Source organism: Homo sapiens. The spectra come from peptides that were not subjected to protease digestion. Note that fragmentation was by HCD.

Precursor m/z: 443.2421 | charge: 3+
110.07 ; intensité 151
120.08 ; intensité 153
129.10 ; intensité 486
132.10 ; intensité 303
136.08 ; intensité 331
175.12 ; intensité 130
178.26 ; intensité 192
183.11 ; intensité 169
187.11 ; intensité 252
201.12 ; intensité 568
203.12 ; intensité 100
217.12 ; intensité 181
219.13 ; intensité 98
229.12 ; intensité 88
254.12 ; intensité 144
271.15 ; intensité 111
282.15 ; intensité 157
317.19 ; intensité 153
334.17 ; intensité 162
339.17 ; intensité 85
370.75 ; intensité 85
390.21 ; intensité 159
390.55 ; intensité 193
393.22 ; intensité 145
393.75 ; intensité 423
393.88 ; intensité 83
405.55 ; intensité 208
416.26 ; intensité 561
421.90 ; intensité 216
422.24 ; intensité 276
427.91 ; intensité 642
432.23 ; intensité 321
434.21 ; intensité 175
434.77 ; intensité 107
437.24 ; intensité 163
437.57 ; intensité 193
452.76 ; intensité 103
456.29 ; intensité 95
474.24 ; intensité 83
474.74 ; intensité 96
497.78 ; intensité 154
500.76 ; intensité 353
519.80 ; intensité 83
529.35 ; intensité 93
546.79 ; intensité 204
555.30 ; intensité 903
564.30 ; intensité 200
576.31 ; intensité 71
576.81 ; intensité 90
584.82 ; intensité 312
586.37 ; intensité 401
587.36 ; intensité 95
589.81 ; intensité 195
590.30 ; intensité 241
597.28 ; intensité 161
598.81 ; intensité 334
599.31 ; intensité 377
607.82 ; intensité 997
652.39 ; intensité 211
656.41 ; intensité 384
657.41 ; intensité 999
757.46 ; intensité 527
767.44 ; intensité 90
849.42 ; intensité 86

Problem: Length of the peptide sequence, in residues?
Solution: The peptide is 10 residues long.

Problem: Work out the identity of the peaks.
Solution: 132.10: y1 +L, 219.13: y2 +S, 271.15: b2 +NR, 434.21: b3 +Y, 597.28: b4 +Y, 497.78: b7(2+) +LRK, 555.30: b8(2+) +D, 598.81: b9(2+) +S, 201.12: y2-18, 254.12: b2-17, 546.79: b8-17(2+), 589.81: b9-18(2+), 590.30: b9-17(2+), 437.24: precursor-18(3+), 437.57: precursor-17(3+), 136.08: imm(Y), 599.31: b9(2+) M+1

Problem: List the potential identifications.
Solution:
1. NRYYLRKDSL (prob. 0.99)
Likely co-fragmented peptide: EVAGIVAAR (2+, m/z 443.26): 175.12: y1, 229.12: b2, 317.19: y3, 416.26: y4, 529.35: y5, 586.37: y6, 657.41: y7